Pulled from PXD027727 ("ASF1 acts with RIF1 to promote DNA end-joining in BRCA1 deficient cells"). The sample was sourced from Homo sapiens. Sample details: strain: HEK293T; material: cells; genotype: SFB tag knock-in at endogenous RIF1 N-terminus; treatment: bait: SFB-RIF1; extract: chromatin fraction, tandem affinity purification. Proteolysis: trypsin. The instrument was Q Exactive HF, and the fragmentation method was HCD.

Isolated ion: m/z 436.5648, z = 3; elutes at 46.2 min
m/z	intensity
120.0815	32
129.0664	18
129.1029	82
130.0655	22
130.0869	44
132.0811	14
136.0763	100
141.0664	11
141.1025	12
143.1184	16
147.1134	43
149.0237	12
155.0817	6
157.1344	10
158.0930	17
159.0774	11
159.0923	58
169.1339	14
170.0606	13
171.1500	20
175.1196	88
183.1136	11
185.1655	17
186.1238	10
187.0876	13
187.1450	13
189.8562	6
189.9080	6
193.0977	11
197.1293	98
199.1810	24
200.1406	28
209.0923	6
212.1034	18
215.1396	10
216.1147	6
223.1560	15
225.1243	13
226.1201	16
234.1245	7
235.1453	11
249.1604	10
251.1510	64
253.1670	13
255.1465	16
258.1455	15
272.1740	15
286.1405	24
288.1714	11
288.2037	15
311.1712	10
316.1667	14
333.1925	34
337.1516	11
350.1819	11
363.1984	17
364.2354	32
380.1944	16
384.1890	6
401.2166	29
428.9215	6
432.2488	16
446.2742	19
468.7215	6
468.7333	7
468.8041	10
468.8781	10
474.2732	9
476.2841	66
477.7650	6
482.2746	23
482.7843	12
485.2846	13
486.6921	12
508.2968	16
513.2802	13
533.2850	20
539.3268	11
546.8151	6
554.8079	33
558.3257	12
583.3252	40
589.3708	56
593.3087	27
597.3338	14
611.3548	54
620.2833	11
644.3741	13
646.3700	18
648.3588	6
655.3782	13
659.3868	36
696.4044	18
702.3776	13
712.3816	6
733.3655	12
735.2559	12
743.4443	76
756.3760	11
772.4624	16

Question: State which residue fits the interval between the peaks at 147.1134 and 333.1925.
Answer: The interval measures 186.0791 and matches tryptophan (W), residue mass 186.0793.

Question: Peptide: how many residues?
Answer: Its length is 10 residues.

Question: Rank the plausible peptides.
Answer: (pyro)-QLENKEHLWK (firm)

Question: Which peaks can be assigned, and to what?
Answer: [(129.1029, "y1-H2O"), (130.0869, "y1-NH3"), (147.1134, "y1"), (159.0923, "imm. W"), (197.1293, "a2"), (225.1243, "b2"), (316.1667, "y2-NH3"), (333.1925, "y2"), (446.2742, "y3"), (477.7650, "y7++"), (533.2850, "y8-H2O++"), (712.3816, "y5")]

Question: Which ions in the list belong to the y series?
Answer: y1, y2, y3, y5 and y7.

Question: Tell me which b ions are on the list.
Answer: b2.

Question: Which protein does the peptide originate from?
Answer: Telomere-associated protein RIF1 (RIF1, Q5UIP0), residues 638 to 647.